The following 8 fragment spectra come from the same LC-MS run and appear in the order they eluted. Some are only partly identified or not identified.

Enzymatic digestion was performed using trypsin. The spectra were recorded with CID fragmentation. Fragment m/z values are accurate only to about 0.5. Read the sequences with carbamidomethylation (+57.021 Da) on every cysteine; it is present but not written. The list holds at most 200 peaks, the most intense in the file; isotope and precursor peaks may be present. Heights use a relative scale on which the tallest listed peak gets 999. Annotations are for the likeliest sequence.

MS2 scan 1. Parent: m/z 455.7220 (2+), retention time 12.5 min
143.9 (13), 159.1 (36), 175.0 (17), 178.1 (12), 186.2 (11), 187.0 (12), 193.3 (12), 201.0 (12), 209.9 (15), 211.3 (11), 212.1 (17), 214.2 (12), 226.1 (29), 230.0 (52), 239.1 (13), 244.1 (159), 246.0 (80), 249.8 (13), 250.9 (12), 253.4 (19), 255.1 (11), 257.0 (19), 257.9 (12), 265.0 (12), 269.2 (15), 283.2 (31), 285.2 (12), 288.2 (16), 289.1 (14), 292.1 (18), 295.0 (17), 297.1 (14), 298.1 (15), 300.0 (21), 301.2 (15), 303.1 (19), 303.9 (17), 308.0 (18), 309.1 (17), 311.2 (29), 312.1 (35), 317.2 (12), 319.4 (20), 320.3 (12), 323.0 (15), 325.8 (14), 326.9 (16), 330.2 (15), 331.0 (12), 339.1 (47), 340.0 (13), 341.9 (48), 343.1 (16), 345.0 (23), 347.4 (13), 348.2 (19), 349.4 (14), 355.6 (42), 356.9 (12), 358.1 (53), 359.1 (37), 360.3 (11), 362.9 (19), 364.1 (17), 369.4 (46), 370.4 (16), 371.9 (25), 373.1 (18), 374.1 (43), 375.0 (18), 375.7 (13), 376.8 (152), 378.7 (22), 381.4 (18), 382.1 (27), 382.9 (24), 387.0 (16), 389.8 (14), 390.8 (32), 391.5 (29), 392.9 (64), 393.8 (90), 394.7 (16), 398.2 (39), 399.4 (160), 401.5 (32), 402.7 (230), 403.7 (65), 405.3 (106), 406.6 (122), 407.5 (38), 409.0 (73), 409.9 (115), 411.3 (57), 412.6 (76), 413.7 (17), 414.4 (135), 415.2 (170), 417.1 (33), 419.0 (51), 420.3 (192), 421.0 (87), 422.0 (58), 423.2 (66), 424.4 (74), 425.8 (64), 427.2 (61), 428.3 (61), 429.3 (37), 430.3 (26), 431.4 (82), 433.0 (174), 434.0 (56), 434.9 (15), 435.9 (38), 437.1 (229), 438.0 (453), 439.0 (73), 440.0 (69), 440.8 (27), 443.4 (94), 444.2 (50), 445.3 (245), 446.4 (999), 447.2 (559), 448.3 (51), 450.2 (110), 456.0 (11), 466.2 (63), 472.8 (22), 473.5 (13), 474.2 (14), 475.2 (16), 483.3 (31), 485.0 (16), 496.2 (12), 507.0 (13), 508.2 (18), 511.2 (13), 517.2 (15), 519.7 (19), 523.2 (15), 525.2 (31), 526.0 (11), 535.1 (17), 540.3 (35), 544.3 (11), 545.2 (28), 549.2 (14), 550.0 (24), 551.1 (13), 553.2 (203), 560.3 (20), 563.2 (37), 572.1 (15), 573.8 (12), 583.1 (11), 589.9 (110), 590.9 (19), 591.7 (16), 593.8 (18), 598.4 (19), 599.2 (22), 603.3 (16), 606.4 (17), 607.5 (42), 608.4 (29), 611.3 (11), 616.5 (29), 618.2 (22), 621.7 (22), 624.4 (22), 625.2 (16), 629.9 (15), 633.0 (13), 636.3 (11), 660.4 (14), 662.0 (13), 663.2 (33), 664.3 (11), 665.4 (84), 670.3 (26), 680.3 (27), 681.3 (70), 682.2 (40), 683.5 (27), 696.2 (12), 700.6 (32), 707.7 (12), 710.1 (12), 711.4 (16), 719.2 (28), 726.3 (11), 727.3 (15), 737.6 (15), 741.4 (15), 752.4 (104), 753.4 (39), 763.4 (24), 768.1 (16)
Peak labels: 553.2 y4, 624.4 y5 +A, 681.3 y6 +G, 752.4 y7 +A, 376.8 y7 2+, 159.1 b2 +SA, 445.3 b6, 427.2 b6-H2O, 446.4 parent-H2O 2+, 682.2 y6 iso1, 753.4 y7 iso1
Ranking: {"SAAGASYQR": 0.85}
Formula: C37H59N13O14; Error: -1.1 ppm

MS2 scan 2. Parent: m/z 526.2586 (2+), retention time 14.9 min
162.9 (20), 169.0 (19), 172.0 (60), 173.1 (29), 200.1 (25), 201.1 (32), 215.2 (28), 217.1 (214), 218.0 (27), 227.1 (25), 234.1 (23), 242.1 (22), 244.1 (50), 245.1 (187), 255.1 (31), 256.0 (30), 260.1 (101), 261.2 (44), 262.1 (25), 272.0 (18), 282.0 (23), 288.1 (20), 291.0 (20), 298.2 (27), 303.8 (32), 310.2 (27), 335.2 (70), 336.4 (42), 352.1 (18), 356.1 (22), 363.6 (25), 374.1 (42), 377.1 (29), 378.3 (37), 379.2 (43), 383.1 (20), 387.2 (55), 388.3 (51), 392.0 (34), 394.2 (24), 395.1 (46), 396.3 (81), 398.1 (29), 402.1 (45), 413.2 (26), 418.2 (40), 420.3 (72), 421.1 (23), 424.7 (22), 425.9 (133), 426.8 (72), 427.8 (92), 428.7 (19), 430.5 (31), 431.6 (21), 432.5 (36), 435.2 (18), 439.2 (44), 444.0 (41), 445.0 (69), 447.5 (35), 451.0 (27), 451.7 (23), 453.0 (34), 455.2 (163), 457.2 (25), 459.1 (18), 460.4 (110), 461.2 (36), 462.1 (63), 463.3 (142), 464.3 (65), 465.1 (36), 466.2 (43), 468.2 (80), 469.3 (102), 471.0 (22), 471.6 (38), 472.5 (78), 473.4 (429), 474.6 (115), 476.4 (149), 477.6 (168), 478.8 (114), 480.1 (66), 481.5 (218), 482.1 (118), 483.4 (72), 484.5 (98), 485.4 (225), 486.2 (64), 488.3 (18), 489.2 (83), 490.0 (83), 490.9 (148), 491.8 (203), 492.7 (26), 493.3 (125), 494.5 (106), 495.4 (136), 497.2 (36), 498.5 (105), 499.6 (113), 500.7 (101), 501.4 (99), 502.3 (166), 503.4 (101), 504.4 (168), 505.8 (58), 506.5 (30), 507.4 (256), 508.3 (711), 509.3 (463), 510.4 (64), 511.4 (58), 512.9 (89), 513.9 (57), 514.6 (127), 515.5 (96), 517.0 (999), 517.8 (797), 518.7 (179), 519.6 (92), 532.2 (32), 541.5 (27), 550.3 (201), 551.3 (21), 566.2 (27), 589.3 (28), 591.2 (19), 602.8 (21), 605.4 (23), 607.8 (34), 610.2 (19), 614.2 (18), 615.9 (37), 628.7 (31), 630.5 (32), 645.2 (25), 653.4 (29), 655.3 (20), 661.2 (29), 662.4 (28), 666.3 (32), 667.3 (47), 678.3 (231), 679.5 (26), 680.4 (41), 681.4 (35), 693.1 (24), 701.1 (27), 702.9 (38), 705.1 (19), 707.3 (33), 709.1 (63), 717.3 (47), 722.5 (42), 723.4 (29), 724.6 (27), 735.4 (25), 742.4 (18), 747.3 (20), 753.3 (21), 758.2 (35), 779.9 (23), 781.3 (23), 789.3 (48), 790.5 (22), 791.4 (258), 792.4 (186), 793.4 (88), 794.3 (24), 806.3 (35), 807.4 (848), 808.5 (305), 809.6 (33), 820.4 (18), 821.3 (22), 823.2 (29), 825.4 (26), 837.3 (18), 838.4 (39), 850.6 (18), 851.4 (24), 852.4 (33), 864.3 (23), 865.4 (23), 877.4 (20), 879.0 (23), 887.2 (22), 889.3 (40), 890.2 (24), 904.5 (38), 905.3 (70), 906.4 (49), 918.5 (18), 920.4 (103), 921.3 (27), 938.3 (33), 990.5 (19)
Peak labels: 234.1 y2 +SK, 335.2 y3 +T, 463.3 y4 +Q, 550.3 y5 +S, 678.3 y6 +Q, 807.4 y7 +E, 920.4 y8 +L, 245.1 b2 +ML, 502.3 b4 +EQ, 589.3 b5 +S, 227.1 b2-H2O, 217.1 a2 or y2-NH3, 517.0 parent-H2O 2+, 551.3 y5 iso1, 808.5 y7 iso1, 921.3 y8 iso1
Ranking: {"MLEQSQTSK": 0.90}
Formula: C42H74N12O17S; Error: +1.0 ppm

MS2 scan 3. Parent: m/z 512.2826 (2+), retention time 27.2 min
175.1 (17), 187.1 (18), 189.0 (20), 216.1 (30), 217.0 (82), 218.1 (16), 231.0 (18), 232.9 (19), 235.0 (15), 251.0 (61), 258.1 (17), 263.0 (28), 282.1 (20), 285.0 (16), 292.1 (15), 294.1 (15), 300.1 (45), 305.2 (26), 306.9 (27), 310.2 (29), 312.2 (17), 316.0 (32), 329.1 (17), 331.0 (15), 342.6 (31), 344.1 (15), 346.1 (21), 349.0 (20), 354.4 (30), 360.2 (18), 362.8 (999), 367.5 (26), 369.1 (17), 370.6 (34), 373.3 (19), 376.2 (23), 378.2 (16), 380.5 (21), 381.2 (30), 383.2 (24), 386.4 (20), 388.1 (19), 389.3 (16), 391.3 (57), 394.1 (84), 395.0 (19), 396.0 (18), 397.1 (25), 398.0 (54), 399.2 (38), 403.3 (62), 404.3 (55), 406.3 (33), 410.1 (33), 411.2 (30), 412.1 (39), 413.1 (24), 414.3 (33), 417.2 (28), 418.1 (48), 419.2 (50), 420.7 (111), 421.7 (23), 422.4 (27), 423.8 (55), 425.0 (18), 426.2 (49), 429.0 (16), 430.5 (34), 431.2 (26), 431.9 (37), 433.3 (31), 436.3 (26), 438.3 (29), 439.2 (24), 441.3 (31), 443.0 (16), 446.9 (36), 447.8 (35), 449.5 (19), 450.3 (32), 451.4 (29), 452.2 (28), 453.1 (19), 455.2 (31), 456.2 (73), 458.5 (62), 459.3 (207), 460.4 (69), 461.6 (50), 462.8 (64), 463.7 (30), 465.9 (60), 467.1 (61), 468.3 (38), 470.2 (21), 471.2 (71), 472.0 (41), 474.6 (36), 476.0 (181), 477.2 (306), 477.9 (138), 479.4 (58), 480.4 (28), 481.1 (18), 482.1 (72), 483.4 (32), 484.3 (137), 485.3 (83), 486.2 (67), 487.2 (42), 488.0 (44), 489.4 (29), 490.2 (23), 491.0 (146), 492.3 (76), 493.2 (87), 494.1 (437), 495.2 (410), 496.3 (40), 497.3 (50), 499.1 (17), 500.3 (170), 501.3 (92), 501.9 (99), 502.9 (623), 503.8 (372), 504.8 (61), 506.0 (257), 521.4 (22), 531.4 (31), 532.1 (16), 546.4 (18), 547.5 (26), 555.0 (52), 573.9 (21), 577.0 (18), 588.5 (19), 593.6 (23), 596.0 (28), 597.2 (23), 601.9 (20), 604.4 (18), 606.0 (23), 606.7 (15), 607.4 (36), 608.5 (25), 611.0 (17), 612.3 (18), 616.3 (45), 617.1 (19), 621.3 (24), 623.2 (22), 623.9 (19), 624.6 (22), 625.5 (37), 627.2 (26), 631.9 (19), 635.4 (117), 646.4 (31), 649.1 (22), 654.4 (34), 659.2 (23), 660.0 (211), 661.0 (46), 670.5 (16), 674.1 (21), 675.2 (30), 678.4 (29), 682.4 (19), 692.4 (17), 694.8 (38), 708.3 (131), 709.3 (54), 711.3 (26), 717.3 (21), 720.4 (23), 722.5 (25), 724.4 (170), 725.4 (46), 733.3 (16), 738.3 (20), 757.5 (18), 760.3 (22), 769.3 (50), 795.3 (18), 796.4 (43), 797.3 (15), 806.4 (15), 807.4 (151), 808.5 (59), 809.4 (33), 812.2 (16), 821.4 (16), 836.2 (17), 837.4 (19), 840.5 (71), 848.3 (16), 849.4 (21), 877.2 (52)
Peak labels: no assignments
Ranking: unknown

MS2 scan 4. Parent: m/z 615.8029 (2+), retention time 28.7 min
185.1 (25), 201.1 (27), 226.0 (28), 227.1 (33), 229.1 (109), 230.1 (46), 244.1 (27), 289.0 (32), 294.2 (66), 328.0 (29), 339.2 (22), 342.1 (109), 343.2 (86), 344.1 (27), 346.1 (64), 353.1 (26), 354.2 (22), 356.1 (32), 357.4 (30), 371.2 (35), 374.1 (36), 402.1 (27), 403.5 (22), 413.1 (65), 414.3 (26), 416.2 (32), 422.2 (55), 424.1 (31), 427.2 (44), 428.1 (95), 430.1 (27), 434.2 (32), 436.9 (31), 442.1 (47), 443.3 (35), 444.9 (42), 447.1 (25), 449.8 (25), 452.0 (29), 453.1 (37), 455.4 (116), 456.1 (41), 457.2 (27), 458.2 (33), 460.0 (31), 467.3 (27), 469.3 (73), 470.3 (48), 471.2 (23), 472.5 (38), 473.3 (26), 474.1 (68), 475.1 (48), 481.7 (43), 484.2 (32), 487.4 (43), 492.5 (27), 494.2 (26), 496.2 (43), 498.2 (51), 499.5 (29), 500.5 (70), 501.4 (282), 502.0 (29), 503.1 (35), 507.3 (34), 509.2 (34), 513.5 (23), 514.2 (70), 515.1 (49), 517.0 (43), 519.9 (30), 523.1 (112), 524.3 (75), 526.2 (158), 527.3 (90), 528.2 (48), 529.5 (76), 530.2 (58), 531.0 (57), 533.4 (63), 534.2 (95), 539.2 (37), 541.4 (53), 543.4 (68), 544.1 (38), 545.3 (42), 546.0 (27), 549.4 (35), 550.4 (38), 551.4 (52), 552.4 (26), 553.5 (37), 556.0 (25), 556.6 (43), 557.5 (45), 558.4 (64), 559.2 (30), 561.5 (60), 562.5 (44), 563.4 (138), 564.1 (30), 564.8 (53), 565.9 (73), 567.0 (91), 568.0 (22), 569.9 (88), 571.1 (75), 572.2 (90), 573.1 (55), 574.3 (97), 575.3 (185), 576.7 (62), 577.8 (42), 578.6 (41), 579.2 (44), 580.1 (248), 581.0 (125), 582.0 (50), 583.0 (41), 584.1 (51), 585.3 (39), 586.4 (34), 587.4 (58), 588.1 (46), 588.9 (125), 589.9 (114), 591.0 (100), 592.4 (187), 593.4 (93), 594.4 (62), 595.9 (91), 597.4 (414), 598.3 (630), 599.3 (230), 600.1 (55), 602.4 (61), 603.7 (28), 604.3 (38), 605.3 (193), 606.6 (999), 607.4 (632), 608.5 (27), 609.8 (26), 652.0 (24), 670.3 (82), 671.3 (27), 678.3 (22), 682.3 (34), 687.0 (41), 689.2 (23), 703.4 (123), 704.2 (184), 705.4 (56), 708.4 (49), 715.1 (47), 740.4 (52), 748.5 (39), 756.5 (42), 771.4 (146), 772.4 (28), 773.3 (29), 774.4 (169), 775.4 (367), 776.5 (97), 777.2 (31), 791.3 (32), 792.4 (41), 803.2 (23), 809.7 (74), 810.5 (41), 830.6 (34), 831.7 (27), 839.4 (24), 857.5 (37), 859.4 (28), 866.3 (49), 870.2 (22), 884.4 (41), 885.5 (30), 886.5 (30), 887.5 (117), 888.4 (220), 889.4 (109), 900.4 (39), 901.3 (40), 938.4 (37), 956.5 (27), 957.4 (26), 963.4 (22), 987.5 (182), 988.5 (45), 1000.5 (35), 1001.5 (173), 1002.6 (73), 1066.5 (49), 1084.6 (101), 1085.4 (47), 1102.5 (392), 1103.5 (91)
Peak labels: 422.2 y3 +FQK, 523.1 y4 +T, 670.3 y5 +F, 771.4 y6 +T, 987.5 y8 +SE, 1102.5 y9 +D, 708.4 b6, 956.5 b8 +TF, 1084.6 b9 +Q, 227.1 b2-NH3, 606.6 parent-H2O 2+, 671.3 y5 iso1, 772.4 y6 iso1, 988.5 y8 iso1, 1103.5 y9 iso1
Ranking: {"KDSETFTFQK": 0.80}

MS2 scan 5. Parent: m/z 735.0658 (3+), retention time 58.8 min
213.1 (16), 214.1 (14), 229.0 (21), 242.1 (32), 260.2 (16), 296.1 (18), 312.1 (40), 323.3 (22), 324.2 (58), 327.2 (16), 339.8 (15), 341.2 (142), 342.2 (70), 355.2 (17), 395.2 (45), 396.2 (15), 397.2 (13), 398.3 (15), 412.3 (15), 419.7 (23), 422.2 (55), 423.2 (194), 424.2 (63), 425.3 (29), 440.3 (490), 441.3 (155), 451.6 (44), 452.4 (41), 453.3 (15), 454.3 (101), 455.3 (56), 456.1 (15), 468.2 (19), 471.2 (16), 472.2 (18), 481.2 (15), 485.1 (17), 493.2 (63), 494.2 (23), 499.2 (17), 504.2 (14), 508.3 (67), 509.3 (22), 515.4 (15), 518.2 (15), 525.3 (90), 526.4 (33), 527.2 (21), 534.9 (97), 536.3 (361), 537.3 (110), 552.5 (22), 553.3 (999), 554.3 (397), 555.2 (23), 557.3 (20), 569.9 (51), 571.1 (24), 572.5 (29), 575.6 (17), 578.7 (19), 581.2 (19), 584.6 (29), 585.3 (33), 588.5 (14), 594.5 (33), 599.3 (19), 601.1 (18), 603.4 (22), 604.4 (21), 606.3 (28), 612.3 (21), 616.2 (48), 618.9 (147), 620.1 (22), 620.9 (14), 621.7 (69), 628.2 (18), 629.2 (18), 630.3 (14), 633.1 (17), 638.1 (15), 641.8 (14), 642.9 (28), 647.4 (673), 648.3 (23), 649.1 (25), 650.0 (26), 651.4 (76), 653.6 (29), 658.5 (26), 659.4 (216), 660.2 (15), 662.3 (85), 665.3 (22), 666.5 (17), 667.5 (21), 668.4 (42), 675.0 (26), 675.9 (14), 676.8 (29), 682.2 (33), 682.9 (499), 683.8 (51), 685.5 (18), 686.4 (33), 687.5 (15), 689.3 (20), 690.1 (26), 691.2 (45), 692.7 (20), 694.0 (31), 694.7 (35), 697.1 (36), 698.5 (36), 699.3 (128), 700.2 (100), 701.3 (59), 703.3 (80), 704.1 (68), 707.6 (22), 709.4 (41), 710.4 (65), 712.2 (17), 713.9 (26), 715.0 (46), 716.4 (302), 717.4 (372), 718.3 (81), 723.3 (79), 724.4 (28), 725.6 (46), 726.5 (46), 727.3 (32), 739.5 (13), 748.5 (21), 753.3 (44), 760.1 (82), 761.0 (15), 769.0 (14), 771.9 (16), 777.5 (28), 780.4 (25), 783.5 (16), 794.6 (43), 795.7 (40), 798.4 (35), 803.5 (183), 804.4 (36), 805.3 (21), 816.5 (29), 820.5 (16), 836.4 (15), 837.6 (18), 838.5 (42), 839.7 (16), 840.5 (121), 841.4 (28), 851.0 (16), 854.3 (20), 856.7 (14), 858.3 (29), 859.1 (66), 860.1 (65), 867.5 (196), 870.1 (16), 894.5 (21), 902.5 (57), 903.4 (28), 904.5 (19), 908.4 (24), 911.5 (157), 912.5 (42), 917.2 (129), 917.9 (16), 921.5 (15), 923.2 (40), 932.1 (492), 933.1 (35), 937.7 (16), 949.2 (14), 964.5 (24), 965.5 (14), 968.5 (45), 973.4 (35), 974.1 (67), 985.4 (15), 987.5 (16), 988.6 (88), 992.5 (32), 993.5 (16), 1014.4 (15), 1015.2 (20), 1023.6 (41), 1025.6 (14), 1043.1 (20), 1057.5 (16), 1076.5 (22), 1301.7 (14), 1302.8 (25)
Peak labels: 647.4 y6, 902.5 y9 +PTG, 703.3 y14 2+, 760.1 y15 2+ +I, 917.2 y18 2+ +NSL, 798.4 b8, 992.5 b10 +GH, 536.3 b11-H2O 2+, 648.3 y6 iso1, 903.4 y9 iso1, 993.5 b10 iso1
Ranking: {"SAVLNSLIGHPVLPTGENGATR": 0.60}

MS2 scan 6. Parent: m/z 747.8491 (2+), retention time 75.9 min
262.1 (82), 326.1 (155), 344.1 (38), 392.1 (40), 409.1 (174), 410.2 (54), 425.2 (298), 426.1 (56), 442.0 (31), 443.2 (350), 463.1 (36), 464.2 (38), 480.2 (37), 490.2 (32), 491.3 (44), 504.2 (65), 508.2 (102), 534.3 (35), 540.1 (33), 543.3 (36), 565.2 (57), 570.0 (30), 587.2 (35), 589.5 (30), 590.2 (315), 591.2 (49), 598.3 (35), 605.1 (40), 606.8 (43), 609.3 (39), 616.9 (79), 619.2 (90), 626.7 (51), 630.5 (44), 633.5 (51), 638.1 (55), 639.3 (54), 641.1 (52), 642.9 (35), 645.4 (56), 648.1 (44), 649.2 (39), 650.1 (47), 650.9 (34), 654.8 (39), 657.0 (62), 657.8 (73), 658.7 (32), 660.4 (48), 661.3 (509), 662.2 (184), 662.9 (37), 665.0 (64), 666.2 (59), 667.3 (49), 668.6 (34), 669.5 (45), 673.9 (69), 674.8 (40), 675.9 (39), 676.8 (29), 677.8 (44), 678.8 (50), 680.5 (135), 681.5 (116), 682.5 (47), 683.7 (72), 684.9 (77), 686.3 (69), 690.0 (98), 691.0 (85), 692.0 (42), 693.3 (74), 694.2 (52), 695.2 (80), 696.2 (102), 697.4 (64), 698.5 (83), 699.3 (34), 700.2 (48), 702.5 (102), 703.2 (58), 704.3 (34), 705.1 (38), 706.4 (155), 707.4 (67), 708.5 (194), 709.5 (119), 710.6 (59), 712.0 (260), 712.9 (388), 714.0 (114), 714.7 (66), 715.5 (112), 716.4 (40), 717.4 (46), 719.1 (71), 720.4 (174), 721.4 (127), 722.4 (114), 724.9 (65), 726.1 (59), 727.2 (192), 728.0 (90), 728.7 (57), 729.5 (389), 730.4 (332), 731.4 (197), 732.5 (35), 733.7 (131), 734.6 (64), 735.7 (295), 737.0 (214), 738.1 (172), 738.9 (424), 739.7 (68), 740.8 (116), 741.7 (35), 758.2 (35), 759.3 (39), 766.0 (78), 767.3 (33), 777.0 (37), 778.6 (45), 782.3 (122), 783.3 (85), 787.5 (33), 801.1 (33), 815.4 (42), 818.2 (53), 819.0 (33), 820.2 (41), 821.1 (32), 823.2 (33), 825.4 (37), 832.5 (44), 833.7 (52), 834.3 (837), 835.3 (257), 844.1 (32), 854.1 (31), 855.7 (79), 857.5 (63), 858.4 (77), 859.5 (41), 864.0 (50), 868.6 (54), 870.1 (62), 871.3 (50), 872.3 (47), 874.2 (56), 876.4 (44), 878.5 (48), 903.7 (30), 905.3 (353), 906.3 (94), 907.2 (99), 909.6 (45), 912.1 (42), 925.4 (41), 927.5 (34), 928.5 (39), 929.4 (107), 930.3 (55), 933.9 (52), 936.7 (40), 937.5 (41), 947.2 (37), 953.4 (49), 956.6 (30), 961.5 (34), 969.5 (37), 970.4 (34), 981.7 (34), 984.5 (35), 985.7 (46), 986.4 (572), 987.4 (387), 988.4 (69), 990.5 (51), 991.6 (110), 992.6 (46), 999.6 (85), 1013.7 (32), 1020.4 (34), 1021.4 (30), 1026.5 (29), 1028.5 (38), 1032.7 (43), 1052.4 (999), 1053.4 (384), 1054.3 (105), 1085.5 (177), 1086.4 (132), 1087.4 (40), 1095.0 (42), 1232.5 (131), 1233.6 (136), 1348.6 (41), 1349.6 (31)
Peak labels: 464.2 y4, 834.3 y7 +PCL, 905.3 y8 +A, 1052.4 y9 +F, 344.1 b3 +(ac)-AET, 443.2 b4 +V, 590.2 b5 +F, 661.3 b6 +A, 758.2 b7 +P, 1348.6 b12, 326.1 b3-H2O, 425.2 b4-H2O, 738.9 parent-H2O 2+, 426.1 b4-H2O iso1, 591.2 b5 iso1, 662.2 b6 iso1, 835.3 y7 iso1, 906.3 y8 iso1, 1053.4 y9 iso1, 1349.6 b12 iso1
Ranking: {"(ac)-AETVFAPCLEGMK": 0.30}

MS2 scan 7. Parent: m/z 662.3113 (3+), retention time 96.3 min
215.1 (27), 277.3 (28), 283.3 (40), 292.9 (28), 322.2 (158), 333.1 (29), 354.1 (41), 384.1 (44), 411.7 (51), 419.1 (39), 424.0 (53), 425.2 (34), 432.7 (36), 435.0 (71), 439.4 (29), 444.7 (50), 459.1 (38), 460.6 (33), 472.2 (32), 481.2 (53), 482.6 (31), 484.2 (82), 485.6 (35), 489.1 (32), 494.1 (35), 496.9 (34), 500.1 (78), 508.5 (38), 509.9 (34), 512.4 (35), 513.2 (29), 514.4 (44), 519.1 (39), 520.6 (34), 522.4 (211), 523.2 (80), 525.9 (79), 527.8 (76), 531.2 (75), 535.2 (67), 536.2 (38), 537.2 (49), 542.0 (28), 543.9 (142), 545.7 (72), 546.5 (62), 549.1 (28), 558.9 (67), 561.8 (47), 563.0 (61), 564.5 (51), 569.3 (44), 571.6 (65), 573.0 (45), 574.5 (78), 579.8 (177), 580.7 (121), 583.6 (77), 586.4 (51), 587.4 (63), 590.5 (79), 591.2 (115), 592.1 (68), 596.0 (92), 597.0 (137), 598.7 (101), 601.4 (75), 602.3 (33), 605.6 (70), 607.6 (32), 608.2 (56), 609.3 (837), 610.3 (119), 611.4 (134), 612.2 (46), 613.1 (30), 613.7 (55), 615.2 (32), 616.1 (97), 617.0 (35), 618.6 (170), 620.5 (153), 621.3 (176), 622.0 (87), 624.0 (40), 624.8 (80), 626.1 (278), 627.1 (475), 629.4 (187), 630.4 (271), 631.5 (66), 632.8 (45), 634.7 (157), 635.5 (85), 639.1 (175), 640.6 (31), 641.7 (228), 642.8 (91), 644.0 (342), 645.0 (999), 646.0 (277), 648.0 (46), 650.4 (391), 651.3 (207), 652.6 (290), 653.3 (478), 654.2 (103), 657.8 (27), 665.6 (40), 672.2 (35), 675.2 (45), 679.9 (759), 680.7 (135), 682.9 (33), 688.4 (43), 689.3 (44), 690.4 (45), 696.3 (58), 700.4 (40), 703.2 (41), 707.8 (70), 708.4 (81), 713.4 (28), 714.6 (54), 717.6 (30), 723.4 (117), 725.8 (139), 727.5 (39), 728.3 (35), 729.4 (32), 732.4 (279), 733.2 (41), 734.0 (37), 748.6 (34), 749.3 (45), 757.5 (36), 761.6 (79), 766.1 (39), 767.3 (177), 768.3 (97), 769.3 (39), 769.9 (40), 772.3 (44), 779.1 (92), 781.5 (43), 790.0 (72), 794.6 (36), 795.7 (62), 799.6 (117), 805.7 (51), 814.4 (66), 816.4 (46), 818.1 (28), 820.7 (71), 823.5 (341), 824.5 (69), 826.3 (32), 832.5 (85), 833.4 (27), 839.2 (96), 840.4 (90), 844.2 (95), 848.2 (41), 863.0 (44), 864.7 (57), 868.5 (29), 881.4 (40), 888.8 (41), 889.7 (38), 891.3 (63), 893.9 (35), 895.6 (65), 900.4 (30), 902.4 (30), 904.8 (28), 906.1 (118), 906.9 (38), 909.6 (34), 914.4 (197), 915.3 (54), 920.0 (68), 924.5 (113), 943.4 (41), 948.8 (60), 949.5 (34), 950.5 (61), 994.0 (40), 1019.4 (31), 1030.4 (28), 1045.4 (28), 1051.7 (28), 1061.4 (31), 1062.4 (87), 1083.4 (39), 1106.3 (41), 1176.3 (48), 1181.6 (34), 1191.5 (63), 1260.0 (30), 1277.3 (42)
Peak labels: 322.2 y2 +FR, 522.4 y4 +SI, 609.3 y5 +S, 708.4 y6 +V, 924.5 y8 +ES, 767.3 b7, 914.4 b8 +F, 596.0 b10 2+ +FE, 732.4 b13 2+ +SVS, 832.5 b15 2+ +SI, 906.1 b16 2+ +F, 621.3 b6-H2O, 630.4 b11-H2O 2+, 679.9 b12-H2O 2+, 723.4 b13-H2O 2+, 823.5 b15-H2O 2+, 523.2 y4 iso1, 610.3 y5 iso1, 768.3 b7 iso1, 915.3 b8 iso1
Ranking: {"(ac)-MDGHVGQFFESVSSIFR": 0.98}
Formula: C89H129N23O27S; Error: -1.4 ppm

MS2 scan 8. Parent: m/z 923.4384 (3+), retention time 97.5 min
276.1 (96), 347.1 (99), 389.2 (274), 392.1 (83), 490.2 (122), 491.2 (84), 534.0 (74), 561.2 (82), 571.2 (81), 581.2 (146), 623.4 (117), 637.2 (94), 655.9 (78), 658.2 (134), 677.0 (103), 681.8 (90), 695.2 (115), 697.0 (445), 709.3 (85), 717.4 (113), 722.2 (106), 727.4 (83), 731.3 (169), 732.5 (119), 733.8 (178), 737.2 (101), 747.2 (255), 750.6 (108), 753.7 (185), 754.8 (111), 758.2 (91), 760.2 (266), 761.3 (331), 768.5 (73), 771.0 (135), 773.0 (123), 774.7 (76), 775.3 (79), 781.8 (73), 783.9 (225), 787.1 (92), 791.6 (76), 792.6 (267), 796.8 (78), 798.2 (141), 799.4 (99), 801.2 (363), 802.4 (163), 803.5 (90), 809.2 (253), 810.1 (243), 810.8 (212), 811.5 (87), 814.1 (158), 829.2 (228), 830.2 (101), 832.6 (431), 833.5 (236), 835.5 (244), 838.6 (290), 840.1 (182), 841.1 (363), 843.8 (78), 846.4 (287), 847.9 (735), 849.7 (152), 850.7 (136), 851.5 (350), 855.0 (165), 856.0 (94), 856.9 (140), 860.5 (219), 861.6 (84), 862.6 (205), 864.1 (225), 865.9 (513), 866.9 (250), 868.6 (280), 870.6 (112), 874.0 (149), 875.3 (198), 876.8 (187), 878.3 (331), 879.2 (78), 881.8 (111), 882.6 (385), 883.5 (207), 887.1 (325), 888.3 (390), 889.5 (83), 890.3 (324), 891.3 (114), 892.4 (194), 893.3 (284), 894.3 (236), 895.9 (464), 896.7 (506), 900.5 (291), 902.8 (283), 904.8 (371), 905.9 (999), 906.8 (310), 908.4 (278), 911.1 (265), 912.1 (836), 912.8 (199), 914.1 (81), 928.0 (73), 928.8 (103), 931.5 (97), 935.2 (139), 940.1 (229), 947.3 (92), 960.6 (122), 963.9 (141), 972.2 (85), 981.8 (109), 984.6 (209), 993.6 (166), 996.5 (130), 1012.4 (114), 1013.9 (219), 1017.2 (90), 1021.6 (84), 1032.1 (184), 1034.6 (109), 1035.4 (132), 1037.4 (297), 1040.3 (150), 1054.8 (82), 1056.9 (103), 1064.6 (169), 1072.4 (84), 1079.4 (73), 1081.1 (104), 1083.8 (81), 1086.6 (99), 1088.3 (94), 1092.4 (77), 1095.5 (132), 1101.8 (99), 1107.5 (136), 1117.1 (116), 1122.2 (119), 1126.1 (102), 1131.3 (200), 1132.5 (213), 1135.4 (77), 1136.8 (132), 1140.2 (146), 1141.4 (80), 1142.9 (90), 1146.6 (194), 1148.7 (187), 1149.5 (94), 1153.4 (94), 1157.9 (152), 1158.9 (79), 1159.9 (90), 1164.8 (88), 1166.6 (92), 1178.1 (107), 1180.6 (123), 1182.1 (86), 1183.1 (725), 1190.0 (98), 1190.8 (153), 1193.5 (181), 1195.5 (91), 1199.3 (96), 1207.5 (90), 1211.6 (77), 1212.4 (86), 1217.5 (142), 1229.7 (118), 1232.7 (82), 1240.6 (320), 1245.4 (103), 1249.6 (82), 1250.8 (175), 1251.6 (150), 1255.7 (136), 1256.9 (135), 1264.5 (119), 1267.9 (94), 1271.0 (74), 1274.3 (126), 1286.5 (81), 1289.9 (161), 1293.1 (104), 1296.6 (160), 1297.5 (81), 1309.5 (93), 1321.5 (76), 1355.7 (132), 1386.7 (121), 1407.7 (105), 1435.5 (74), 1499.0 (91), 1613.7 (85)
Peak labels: no assignments
Ranking: not identified